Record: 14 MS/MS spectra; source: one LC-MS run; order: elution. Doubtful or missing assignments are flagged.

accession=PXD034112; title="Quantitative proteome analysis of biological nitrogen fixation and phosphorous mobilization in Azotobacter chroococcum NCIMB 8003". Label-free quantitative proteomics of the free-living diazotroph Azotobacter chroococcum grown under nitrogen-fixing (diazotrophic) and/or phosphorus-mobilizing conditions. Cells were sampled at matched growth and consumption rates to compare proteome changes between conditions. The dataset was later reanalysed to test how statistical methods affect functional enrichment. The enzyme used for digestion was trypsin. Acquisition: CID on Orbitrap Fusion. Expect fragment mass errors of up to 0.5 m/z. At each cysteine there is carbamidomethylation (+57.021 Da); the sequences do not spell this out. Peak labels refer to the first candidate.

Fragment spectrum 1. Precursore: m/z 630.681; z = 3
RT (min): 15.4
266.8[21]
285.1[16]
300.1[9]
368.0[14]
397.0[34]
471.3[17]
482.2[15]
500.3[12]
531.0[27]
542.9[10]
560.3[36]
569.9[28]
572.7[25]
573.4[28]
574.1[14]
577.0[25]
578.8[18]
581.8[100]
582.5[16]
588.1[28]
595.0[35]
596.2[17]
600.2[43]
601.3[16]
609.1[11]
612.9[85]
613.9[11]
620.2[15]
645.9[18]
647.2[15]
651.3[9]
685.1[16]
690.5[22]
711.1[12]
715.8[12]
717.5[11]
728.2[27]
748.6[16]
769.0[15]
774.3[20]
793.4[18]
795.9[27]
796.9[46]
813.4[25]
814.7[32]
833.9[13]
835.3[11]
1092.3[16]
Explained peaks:
300.1: b4
397.0: b5
471.3: y4
482.2: b10²⁺
531.0: y14³⁺
572.7: b12-H2O²⁺ or b17³⁺
581.8: b12²⁺
600.2: y5
601.3: y5 M+1
645.9: b13²⁺
690.5: y12²⁺
728.2: y6
774.3: b15²⁺
795.9: y14²⁺
835.3: b9
Proposed peptides:
- GGGQPNRPAQKAKEQPAR (strong)
PTMs: none
Backbone bonds with an ion: 9 of 17
Precursor neutral mass: 1889.021 Da

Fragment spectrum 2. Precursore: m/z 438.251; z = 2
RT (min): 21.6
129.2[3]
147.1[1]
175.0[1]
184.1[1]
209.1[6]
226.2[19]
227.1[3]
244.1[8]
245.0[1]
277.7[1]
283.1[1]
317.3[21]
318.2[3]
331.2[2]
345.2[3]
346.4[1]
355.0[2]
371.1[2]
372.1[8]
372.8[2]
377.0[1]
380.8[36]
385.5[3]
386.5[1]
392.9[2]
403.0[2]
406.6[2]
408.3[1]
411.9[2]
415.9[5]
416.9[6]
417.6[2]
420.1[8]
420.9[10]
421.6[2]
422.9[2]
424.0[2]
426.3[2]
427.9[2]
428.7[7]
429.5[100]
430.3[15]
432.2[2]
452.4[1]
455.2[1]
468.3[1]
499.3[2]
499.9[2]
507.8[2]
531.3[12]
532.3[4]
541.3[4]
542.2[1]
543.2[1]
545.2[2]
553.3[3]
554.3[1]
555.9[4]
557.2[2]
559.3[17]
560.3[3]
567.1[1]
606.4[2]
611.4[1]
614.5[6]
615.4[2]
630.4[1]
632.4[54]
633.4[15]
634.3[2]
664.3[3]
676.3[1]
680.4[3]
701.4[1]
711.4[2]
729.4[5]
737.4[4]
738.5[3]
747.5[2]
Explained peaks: no ion series assigned
Proposed peptides: no confident match
Precursor neutral mass: 874.487 Da

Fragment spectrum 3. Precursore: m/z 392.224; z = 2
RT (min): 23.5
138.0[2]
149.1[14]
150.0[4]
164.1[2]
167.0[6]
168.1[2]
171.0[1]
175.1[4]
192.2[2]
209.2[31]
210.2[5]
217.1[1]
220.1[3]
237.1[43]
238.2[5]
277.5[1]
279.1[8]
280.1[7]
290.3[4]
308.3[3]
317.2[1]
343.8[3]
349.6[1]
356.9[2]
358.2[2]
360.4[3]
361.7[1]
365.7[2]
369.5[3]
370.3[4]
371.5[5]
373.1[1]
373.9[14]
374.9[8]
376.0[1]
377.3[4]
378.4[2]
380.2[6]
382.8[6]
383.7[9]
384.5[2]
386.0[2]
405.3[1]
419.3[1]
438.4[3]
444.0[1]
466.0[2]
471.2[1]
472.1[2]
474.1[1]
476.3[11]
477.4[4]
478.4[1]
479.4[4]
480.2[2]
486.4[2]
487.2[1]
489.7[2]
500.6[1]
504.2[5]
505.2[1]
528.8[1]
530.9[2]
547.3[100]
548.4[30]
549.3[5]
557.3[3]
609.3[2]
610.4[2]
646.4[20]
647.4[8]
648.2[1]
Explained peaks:
175.1: y1
209.2: a2
237.1: b2
290.3: b3-H2O
308.3: b3
476.3: y4
477.4: y4 M+1
547.3: y5
548.4: y5 M+1
646.4: y6
647.4: y6 M+1
Proposed peptides:
- HVAGLMR (strong)
PTMs: none
Backbone bonds with an ion: 4 of 6
Precursor neutral mass: 782.433 Da

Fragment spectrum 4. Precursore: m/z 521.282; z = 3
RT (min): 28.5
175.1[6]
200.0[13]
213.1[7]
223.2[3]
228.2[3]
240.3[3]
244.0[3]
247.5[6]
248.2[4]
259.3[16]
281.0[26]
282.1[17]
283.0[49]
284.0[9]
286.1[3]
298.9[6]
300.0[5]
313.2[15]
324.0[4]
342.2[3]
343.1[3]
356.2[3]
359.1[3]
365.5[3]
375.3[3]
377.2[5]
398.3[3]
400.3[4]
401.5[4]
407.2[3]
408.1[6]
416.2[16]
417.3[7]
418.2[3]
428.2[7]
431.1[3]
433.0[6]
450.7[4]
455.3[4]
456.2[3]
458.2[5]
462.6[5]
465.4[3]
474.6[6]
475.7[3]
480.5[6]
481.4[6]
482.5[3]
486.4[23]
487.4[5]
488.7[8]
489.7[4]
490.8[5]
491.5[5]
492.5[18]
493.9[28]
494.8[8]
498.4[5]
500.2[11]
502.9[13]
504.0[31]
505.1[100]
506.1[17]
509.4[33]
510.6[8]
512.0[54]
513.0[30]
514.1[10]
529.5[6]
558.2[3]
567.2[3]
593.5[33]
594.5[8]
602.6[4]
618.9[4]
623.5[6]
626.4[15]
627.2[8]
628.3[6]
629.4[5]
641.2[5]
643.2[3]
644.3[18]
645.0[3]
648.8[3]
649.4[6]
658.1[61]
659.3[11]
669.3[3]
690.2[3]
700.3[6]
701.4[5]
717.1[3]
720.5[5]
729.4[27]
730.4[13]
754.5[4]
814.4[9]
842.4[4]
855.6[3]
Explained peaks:
175.1: y1
248.2: b2
259.3: y4²⁺
377.2: b3
416.2: y7²⁺
492.5: y13³⁺
493.9: y9²⁺
500.2: y4-NH3
505.1: b4
506.1: b4 M+1
593.5: y11²⁺
658.1: y12²⁺
Proposed peptides:
- SCEKAGVLAEVRSR (very strong)
PTMs: only the fixed ones
Backbone bonds with an ion: 8 of 13
Precursor neutral mass: 1560.824 Da

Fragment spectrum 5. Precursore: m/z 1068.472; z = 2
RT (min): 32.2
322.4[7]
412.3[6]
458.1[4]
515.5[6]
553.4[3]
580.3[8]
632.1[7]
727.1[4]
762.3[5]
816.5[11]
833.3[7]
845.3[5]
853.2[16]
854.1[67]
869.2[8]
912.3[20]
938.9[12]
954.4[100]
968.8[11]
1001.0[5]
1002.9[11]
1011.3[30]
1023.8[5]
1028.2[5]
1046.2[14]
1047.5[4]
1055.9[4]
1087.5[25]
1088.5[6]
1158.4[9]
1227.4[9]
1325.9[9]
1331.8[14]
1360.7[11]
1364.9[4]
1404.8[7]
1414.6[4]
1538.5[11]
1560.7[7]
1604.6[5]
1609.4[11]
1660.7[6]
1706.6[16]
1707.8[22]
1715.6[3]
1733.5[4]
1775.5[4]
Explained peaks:
412.3: b5-H2O
580.3: b7-H2O
854.1: y15²⁺
869.2: y7
968.8: y18²⁺
1087.5: y9
1088.5: y9 M+1
1158.4: y10
1538.5: y13
1604.6: b16
1609.4: y14
1706.6: y15
1715.6: b17-NH3
Proposed peptides:
- EASAAPACGYASMHAEQQEK (strong)
PTMs: only the fixed ones
Backbone bonds with an ion: 8 of 19
Precursor neutral mass: 2134.929 Da

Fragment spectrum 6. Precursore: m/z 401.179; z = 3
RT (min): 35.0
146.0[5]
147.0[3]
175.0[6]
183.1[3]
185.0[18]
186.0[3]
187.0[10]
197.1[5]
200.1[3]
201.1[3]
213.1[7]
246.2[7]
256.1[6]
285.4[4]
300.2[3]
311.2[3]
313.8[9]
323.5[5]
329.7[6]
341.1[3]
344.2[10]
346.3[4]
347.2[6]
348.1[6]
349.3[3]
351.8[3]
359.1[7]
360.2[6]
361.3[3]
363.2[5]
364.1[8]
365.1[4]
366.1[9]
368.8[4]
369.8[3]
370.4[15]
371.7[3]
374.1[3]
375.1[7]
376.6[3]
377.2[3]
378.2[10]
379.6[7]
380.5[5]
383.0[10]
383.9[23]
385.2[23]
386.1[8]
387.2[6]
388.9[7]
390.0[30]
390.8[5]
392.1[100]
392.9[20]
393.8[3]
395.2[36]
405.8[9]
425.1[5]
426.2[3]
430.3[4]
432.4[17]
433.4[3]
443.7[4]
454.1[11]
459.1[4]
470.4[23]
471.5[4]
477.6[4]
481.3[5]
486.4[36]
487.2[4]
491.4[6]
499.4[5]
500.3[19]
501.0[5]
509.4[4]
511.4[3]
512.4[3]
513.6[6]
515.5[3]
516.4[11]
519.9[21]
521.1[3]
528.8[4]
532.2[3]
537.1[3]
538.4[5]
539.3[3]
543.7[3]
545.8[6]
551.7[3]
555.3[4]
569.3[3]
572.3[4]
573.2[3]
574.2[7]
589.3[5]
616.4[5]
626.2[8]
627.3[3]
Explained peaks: no ion series assigned
Proposed peptides: none found
Precursor neutral mass: 1200.515 Da

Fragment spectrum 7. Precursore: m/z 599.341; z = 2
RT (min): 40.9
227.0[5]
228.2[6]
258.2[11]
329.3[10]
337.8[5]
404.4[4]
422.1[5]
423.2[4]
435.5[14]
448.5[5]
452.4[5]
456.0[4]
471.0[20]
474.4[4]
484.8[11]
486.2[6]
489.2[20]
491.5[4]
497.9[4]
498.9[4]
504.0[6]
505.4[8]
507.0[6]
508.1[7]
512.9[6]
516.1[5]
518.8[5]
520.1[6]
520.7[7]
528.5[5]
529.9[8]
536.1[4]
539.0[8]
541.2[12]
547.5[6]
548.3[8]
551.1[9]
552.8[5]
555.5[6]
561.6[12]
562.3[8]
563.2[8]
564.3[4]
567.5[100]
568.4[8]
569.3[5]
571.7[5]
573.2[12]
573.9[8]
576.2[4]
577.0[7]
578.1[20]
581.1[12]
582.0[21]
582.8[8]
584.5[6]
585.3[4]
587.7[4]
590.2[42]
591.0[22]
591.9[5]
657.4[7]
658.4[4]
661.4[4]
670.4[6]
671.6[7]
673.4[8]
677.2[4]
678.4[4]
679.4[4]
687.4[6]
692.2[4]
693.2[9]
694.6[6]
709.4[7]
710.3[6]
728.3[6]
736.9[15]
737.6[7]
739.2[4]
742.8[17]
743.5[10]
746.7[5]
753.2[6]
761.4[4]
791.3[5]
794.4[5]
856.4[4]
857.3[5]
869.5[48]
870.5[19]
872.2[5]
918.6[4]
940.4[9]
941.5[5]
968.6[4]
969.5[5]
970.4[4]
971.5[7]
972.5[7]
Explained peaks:
258.2: b3
329.3: b4
435.5: y9²⁺
471.0: y10²⁺
489.2: y5
590.2: p-H2O²⁺
673.4: y7
709.4: b8
869.5: y9
870.5: y9 M+1
940.4: y10
941.5: y10 M+1
Proposed peptides:
- SAVAPVAIGAGER (moderate)
Precursor neutral mass: 1196.667 Da

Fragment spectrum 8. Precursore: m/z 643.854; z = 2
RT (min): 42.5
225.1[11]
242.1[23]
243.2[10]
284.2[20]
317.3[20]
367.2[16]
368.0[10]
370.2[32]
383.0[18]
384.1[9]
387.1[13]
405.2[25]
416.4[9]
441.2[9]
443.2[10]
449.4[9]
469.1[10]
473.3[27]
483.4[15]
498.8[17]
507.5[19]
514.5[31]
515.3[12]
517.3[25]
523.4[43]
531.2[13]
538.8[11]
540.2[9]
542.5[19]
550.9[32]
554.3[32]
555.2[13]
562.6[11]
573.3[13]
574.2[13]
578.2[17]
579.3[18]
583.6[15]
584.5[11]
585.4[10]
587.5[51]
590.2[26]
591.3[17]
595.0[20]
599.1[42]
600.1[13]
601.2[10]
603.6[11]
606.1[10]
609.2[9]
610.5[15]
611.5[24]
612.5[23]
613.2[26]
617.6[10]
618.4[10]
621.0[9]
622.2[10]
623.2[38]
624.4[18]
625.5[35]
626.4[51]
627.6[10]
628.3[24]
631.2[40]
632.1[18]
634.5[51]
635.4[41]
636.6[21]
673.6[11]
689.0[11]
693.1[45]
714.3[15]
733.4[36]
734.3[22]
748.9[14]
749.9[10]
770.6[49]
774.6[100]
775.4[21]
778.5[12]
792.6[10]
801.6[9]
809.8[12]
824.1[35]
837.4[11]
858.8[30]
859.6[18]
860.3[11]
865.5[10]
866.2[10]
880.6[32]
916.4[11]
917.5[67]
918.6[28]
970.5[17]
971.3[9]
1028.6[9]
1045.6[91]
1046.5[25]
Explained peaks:
225.1: b2-NH3
242.1: b2
317.3: y3
370.2: b3
416.4: y4
473.3: y5
517.3: b4
523.4: y10²⁺
587.5: y11²⁺
618.4: a5
628.3: b5-H2O
770.6: y8
917.5: y9
918.6: y9 M+1
970.5: b9
971.3: b9 M+1
1045.6: y10
1046.5: y10 M+1
Proposed peptides:
- IQQFEPAGVAAR (strong)
PTMs: none
Backbone bonds with an ion: 7 of 11
Precursor neutral mass: 1285.693 Da

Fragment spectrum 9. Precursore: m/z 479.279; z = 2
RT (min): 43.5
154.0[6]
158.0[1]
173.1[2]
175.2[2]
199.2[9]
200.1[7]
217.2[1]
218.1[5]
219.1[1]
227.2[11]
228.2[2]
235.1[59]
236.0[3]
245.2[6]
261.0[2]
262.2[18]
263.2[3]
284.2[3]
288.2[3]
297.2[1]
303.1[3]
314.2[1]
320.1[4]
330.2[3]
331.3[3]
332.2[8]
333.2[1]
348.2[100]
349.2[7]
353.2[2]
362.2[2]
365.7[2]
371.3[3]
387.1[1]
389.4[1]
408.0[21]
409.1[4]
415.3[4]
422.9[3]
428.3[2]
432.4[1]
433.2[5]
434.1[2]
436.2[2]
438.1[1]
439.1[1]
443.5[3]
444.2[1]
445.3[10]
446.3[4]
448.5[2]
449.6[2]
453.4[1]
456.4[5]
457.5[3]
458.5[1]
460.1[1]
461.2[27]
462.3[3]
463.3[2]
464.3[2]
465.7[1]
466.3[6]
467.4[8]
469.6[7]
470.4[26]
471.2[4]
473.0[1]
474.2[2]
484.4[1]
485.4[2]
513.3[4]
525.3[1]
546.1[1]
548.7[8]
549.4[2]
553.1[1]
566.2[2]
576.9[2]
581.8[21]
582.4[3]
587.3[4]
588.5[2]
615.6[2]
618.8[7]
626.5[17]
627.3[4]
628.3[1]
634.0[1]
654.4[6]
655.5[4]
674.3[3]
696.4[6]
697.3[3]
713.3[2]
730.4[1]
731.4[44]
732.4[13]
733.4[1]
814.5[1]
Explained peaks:
199.2: a2
227.2: b2
245.2: y2-NH3
262.2: y2
284.2: b3
353.2: b4-H2O
371.3: b4
466.3: b5-H2O
470.4: p-H2O²⁺
587.3: y5
588.5: y5 M+1
674.3: y6
696.4: b7
697.3: b7 M+1
731.4: y7
732.4: y7 M+1
Proposed peptides:
- LLGSLPDSR (strong)
PTMs: none
Backbone bonds with an ion: 4 of 8
Precursor neutral mass: 956.543 Da

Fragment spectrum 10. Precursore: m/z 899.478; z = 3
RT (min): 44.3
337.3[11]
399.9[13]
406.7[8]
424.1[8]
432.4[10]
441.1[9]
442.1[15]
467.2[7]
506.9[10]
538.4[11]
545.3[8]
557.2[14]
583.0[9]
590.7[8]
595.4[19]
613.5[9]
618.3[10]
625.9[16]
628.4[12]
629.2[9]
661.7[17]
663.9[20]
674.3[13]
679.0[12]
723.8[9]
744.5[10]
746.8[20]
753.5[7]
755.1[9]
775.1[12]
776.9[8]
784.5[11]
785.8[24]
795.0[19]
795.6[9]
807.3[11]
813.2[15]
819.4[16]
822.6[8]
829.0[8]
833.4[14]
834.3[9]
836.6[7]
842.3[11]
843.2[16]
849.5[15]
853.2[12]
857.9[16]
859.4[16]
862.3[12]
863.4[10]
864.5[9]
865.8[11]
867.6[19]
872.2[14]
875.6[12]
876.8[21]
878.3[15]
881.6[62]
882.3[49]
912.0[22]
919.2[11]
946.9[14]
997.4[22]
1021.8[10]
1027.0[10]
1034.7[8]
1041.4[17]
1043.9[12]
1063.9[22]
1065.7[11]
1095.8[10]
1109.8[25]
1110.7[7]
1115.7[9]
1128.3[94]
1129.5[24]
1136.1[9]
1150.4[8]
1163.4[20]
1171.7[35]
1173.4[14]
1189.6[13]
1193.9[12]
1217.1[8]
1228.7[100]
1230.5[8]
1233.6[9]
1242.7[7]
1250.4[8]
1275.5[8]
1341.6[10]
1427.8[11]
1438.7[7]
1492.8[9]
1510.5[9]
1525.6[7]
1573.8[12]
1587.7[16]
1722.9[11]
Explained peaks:
337.3: b3-H2O
674.3: y7
755.1: b15²⁺
882.3: b9
1043.9: y22²⁺
1128.3: y24²⁺
1171.7: y25²⁺
1275.5: y14 or b27²⁺
1587.7: y17
Proposed peptides:
- IQISPANTGKVPNTSPTAASSGADLNGK (weak)
Precursor neutral mass: 2695.412 Da

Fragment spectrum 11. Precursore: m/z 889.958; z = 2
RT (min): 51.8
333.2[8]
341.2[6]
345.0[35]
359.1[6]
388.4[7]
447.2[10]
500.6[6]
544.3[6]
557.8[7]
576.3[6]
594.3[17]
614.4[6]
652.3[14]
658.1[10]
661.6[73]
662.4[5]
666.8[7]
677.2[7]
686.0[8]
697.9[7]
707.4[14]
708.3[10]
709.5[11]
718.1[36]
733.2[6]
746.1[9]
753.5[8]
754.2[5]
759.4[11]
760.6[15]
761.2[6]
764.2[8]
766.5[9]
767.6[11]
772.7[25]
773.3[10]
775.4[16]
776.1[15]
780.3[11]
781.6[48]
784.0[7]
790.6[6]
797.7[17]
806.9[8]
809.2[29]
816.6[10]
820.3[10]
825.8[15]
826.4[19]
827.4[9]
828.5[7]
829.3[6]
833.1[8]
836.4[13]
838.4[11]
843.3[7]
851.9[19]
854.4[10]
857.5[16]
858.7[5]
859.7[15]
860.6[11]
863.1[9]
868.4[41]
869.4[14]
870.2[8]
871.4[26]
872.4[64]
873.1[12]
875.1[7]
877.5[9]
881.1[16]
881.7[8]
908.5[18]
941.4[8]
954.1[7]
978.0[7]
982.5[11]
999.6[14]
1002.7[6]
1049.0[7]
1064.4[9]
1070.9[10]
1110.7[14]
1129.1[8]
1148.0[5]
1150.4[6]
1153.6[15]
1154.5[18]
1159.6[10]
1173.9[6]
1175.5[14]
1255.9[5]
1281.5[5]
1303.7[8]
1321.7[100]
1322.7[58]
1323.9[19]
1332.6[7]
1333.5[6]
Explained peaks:
333.2: y3
447.2: y4
576.3: y5-H2O
594.3: y5
780.3: y6
781.6: b13²⁺
854.4: b8-NH3
871.4: b8
881.1: p-H2O²⁺
908.5: y7
982.5: b9-NH3
999.6: b9
1332.6: b11
1333.5: b11 M+1
Proposed peptides:
- [+42.0106]-ATRETGNVKWFNDAK (strong)
PTMs: acetylation on the N-terminus
Backbone bonds with an ion: 6 of 14
Precursor neutral mass: 1777.901 Da

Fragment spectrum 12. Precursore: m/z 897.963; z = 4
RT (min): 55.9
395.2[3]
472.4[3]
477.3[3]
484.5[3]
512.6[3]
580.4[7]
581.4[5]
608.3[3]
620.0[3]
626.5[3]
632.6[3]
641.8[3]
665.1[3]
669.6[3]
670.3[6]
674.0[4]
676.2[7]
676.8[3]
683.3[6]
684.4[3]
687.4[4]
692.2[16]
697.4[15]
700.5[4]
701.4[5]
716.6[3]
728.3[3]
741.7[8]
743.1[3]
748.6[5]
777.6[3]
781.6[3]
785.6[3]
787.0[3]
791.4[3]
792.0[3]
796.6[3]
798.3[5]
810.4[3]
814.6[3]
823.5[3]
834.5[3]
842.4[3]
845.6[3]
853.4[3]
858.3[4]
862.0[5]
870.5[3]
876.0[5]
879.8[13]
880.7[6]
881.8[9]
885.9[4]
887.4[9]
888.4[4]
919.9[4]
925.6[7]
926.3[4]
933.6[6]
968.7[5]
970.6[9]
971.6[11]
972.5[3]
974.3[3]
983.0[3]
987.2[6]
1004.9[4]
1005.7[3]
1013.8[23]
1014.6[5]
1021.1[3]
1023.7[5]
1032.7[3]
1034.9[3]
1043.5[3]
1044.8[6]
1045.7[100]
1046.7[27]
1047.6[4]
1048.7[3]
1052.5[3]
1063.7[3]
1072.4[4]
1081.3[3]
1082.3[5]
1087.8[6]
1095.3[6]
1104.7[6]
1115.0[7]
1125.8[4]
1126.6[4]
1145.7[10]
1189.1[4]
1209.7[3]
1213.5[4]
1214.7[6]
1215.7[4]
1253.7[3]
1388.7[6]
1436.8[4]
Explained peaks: no ion series assigned
Proposed peptides: unidentified
Precursor neutral mass: 3587.823 Da

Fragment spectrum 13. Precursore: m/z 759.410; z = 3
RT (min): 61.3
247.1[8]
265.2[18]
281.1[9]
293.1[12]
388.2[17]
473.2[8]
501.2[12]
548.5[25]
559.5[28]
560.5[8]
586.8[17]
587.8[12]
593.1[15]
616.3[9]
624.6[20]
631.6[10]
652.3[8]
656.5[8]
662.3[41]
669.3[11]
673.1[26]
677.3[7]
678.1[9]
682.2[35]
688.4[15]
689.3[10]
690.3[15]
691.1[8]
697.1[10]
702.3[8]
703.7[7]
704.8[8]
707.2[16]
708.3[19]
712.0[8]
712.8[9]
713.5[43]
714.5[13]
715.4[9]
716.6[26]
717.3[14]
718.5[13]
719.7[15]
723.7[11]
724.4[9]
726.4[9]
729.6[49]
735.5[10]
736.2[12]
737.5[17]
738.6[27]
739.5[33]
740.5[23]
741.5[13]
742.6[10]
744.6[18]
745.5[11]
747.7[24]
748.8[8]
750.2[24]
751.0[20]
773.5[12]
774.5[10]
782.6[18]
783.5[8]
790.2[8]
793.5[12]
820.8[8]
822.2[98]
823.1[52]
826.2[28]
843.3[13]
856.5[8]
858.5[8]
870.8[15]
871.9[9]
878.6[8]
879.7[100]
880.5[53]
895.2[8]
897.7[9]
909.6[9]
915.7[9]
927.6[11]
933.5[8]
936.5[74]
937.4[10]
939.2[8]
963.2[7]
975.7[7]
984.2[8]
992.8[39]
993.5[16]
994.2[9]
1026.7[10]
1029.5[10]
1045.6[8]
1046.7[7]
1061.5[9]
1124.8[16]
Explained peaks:
265.2: a2
293.1: b2
388.2: b3-H2O
501.2: b4-H2O
559.5: y5
560.5: y5 M+1
593.1: y10²⁺
656.5: y6
662.3: y17³⁺
673.1: y11²⁺
713.5: y7
714.5: y7 M+1
729.6: y12²⁺
782.6: b12²⁺
793.5: y13²⁺
822.2: y14²⁺
879.7: y15²⁺
936.5: y16²⁺
992.8: y17²⁺
Proposed peptides:
- EYLIDGKLCRWEGPLATVR (very strong)
PTMs: only the fixed ones
Backbone bonds with an ion: 11 of 18
Precursor neutral mass: 2275.208 Da

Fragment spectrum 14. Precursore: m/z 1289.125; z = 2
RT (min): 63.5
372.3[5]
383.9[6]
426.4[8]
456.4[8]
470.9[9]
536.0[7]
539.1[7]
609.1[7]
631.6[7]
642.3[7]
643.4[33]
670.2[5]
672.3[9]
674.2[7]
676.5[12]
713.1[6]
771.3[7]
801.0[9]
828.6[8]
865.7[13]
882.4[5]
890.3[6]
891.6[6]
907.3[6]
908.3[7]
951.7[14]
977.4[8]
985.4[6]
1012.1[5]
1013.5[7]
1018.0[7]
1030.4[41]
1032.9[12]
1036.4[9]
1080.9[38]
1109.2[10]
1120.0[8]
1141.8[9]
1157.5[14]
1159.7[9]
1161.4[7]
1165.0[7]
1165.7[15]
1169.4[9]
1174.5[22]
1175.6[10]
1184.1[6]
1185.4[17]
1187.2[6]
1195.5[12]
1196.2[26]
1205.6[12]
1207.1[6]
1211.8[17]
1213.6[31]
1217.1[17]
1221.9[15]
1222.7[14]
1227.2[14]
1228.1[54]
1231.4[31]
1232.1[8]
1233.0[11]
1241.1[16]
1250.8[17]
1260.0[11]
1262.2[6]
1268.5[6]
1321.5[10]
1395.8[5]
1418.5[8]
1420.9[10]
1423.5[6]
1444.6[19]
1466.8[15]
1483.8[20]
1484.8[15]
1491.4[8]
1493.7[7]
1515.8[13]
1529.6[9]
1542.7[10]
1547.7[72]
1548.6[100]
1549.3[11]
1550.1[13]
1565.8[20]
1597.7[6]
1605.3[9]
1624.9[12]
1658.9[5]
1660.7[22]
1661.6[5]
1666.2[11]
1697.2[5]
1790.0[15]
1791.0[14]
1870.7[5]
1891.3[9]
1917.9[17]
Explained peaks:
643.4: y6
672.3: b7-NH3
771.3: b8-NH3
1013.5: b10-NH3
1030.4: b10 or y19²⁺
1036.4: y9
1080.9: y20²⁺
1165.7: y10
1321.5: y12
1395.8: b14-NH3
1529.6: y14-H2O
1547.7: y14
1660.7: y15
1661.6: y15 M+1
1790.0: y16
1791.0: y16 M+1
1917.9: b18-NH3
Proposed peptides:
- TTDVTGNVELPEGVEM[+15.9949]VM[+15.9949]PGDNIK (strong)
PTMs: oxidation on M16 and oxidation on M18
Backbone bonds with an ion: 8 of 23
Precursor neutral mass: 2576.235 Da